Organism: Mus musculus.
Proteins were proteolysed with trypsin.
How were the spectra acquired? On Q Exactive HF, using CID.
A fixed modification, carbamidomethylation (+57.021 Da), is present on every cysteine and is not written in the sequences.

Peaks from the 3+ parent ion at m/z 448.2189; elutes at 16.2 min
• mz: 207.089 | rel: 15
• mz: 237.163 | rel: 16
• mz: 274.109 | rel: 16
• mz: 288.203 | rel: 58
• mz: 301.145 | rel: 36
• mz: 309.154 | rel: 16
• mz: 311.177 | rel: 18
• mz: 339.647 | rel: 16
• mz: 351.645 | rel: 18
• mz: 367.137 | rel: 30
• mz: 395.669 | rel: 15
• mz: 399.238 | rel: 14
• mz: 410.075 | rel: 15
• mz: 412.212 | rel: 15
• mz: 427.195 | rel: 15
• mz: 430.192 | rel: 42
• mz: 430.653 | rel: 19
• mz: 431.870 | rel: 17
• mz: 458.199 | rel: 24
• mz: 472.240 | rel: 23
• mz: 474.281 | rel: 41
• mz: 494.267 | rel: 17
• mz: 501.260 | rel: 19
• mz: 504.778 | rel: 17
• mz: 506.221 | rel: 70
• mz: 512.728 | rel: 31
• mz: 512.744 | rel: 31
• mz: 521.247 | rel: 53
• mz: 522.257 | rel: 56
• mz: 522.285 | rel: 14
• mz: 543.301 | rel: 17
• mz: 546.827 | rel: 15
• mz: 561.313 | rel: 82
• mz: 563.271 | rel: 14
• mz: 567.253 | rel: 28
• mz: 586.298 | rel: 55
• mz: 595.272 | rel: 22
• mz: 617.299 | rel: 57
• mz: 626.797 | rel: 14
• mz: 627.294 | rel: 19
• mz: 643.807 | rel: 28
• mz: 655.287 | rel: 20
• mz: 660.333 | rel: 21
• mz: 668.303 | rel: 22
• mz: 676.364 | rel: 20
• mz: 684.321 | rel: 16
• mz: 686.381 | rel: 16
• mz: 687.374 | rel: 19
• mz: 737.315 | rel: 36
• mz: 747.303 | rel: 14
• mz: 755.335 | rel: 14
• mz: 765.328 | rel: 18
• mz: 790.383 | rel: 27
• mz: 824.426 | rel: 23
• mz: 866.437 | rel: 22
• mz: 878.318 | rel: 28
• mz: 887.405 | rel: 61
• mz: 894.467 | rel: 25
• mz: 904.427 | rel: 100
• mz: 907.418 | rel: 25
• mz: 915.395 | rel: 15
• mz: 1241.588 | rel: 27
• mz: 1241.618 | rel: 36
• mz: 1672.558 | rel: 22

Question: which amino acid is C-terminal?
R, arginine.

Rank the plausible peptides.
{"TSLHNDNSWIR": "99%"}

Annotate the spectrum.
288.20 y(2), 474.28 y(3), 561.31 y(4), 790.38 y(6), 904.43 y(7), 521.25 y(8)++, 1241.59 y(10), 668.30 b(6), 543.30 y(4)-H2O, 887.41 y(7)-NH3, 512.73 y(8)-NH3++, 367.14 int HND

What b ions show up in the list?
b6.

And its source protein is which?
LIM domain only 7 (Lmo7, A0AAQ4VMW3), residues 1515 to 1525.